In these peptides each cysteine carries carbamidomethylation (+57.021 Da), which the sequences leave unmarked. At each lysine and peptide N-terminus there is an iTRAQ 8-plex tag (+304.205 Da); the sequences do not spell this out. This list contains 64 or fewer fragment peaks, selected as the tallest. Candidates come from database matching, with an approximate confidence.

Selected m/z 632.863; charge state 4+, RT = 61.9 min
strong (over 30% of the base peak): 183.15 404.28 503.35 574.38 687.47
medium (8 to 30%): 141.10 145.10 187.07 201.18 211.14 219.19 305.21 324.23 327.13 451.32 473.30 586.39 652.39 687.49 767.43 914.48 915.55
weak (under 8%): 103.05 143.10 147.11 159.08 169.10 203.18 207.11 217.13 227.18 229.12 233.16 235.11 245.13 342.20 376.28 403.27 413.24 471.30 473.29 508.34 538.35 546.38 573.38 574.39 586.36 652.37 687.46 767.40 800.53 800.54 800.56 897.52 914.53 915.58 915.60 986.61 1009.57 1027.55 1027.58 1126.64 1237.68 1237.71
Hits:
#1 VVALLDAASFPILFDNSK: high
PTMs: only the fixed ones; Calculated mass: 2527.4511 Da; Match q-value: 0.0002; Taxon: Arachis hypogaea; Precursor neutral mass: 2527.423 Da; Order not shown by the fragments: A8-F10, P11-I12
Ions assigned: 324.23: PIL internal; 342.20: LLD internal; 376.28: a1; 404.28: b1; 451.32: y1; 471.30: FPIL internal; 503.35: b2; 538.35: y2; 546.38: a3; 574.39: b3; 652.39: y3; 687.47: b4; 767.43: y4; 800.56: b5; 914.48: y5; 915.58: b6; 986.61: b7; 1009.57: y6-18; 1027.58: y6; 1237.71: y8

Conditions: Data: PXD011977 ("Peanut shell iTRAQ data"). The sample under study is from Arachis hypogaea. Sample details: run type: fraction series; material: shell; extract: high-pH reversed-phase peptide fraction; itraq channels: mixed treatment conditions. Digestion protease: trypsin. Instrument | TripleTOF 5600.